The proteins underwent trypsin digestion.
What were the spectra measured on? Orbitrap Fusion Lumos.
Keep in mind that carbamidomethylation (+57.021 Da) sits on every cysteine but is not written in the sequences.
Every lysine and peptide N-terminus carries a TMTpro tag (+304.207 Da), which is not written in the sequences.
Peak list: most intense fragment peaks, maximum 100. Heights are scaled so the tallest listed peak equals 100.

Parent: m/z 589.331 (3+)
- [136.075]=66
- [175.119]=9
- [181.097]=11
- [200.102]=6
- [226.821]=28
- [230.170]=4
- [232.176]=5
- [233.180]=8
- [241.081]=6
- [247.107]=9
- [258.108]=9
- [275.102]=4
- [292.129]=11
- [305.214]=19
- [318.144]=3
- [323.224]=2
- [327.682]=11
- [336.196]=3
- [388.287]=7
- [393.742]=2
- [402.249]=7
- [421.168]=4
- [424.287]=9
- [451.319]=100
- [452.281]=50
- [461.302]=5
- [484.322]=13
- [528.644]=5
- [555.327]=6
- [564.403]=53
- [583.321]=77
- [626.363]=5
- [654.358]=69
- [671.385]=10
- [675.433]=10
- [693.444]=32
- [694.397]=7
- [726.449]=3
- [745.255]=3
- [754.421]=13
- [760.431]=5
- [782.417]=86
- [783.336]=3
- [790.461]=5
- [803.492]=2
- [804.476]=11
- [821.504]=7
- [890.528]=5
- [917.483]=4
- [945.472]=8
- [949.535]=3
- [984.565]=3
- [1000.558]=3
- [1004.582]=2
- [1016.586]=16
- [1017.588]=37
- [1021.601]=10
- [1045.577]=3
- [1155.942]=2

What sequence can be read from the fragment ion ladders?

Charge 3+ and m/z 589.331 put the neutral mass of the precursor at 1764.971 Da.

With water plus a proton (19.018) as the starting point, the y ladder from the C-terminus reads:
y1 451.319: +432.301 = K(+304.21)
y2 564.403: +113.084 = L/I
y3 693.444: +129.041 = E
y4 821.504: +128.060 = Q
y5 984.565: +163.061 = Y
Intact peptide (MH+) less the final y ion: 781.41 = a stretch that the mass alone does not identify

The b-ion series, read from the N-terminus, with a start of 1.007 (one proton):
b1 452.281: +451.274 = F with the terminal +304.21
b2 583.321: +131.040 = M
b3 654.358: +71.037 = A
b4 782.417: +128.059 = Q
b5 945.472: +163.055 = Y

So the match is FMAQYQELK, and its mass works out to 1764.973 Da. Caveat: nothing in these steps tells L from I.

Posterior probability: 99%
Fragment ions: Imm-Y 136.08, int(AQ) 200.10, int(QE) 258.11, int(QY) 292.13, whole tag 305.21, y4-H2O^2 402.25, int(YQE) 421.17, a1 424.29, y1 451.32, b1 452.28, a2 555.33, y2 564.40, b2 583.32, a3 626.36, b3 654.36, y3-H2O 675.43, y3 693.44, a4 754.42, b4 782.42, y4-H2O 803.49, y4-NH3 804.48, y4 821.50, a5 917.48, b5 945.47, y5 984.57